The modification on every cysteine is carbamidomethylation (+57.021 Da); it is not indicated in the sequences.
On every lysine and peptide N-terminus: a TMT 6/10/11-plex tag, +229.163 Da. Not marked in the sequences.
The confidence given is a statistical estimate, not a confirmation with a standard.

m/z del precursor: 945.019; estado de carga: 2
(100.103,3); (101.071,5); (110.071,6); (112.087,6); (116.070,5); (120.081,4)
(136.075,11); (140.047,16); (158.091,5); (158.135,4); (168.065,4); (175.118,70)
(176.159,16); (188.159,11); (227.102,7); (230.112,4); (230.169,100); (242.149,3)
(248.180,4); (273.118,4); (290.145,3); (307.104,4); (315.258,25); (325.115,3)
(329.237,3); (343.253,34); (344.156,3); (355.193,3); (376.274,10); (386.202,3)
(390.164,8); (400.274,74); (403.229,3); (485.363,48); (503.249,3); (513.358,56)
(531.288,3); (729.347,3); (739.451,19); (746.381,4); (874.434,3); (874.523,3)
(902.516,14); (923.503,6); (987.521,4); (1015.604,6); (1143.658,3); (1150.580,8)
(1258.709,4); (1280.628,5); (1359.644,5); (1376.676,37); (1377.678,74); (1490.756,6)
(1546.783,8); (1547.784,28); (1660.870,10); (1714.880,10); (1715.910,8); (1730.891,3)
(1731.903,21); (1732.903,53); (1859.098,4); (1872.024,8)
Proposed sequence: LGLPEYLQNTQLDR
Confidence in the match: very strong, 99%
Mods: only the fixed ones; Calculated mass: 1888.0257 Da; Intensity explained: 64%; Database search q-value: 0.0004; Residues whose order the peaks leave open: P4-E5, N9-T10
Annotation: [(101.071, "immonium Q"), (112.087, "immonium R-NH3"), (136.075, "immonium Y"), (158.091, "y_1-NH3"), (175.118, "y_1"), (227.102, "internal PE"), (230.112, "internal TQ"), (230.169, "tag ion"), (242.149, "internal LQ"), (273.118, "y_2-NH3"), (290.145, "y_2"), (315.258, "a_1"), (343.253, "b_1"), (344.156, "internal QNT"), (386.202, "y_3-NH3"), (390.164, "internal PEY"), (400.274, "b_2"), (403.229, "y_3"), (485.363, "a_3"), (503.249, "internal LPEY"), (513.358, "b_3"), (531.288, "y_4"), (729.347, "y_6-NH3"), (739.451, "b_5"), (746.381, "y_6"), (874.434, "y_7"), (874.523, "a_6"), (902.516, "b_6"), (987.521, "y_8"), (1015.604, "b_7"), (1143.658, "b_8"), (1150.580, "y_9"), (1359.644, "y_11-NH3"), (1376.676, "y_11"), (1546.783, "y_13")]

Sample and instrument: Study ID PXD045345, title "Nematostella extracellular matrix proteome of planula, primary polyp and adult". Sample from Nematostella vectensis. Conditions of this sample: material: decellularized mesoglea (extracellular matrix). The sample was digested using trypsin. Acquisition was done on Q Exactive.